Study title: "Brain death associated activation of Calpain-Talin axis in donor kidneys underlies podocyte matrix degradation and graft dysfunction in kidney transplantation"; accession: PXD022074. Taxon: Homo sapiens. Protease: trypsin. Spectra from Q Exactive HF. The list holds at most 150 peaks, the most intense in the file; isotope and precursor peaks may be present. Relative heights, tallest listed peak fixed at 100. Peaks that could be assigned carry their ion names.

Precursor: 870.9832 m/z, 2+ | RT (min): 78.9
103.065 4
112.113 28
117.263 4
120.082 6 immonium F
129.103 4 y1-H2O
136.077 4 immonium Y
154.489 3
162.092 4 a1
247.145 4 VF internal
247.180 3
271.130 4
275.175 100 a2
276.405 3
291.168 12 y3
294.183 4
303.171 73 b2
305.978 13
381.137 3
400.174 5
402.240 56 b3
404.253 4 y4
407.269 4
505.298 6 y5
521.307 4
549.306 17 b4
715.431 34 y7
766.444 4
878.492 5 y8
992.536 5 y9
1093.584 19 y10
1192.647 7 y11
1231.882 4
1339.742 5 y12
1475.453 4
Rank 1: [Delta:H(2)C(2)]-YIVFVTNYPLTISGK (strong)
Precursor error: +1.2 ppm
Share of listed intensity explained: 80%
Bond coverage: 10 of 14
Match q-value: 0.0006
Protein's organism: Homo sapiens
Observed mass: 1739.952 Da
Order not fixed by the main ion series: Y1-I2, P9-L10, S13-K15